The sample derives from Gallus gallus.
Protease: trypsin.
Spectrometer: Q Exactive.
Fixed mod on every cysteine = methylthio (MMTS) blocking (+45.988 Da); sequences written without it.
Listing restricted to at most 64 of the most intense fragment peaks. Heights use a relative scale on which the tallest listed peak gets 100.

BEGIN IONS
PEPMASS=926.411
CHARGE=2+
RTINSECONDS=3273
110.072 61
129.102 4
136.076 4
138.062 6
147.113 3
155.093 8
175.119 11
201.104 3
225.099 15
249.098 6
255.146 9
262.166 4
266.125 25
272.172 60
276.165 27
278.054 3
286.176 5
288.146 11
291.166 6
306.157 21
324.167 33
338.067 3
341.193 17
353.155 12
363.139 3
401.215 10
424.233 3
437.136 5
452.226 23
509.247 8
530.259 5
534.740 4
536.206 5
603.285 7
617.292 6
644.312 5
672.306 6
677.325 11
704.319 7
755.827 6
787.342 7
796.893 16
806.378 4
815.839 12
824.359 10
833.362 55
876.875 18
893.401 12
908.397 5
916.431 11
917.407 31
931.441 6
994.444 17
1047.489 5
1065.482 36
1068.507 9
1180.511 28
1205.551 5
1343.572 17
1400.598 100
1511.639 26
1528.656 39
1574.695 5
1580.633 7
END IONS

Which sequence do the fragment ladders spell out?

Precursor (2+) at m/z 926.411: neutral mass 1850.807 Da.

y series, C-terminal residue first, counted from water plus a proton (19.018):
y1 175.119: +156.101 = R
y2 272.172: +97.053 = P
y3 401.215: +129.043 = E
y4 530.259: +129.044 = E
y5 677.325: +147.066 = F
y7 893.401: +216.076 = possibly D + T, or E + S (order not shown)
y8 994.444: +101.043 = T
y9 1065.482: +71.038 = A
y10 1180.511: +115.029 = D
y11 1343.572: +163.061 = Y
y12 1400.598: +57.026 = G
y13 1528.656: +128.058 = Q
The gap from the last y ion to the whole peptide (MH+) is 323.16, which corresponds to an unassigned stretch

b series, read from the N-terminus, beginning at a proton (1.007):
b 324.167: +323.160 = an unassigned stretch
b 452.226: +128.059 = Q
b 509.247: +57.021 = G
b 672.306: +163.059 = Y
b 787.342: +115.036 = D

These steps get as far as <gap 323.160>QGYDAT<gap 216.076>FEEPR, leaving the gaps open.

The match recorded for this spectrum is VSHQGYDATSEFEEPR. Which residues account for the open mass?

323.160: VSH, 323.159 by calculation
216.076: SE, 216.075 by calculation
Whole peptide: calculated 1850.807 Da, measured 1850.807.

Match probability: 0.99
Assignments:
imm(H)	110.072
imm(Y)	136.076
y1	175.119
int. SH	225.099
y2-NH3	255.146
int. HQ	266.125
y2	272.172
b3-H2O	306.157
b3	324.167
int. SHQ	353.155
y3	401.215
a4	424.233
b4	452.226
b5	509.247
y4	530.259
a6	644.312
b6	672.306
y5	677.325
y13-H2O 2+	755.827
b7	787.342
y14-H2O 2+	824.359
y14 2+	833.362
y15 2+	876.875
y7	893.401
precursor-H2O 2+	917.407
y8	994.444
y9	1065.482
y10	1180.511
y11	1343.572
y12	1400.598
y13-NH3	1511.639
y13	1528.656
Probable second peptide in the scan: ALTMLDHHQVSPEDTR [z=2] - y2 276.165, b3 286.176, y5 617.292, y6 704.319, y9 1068.507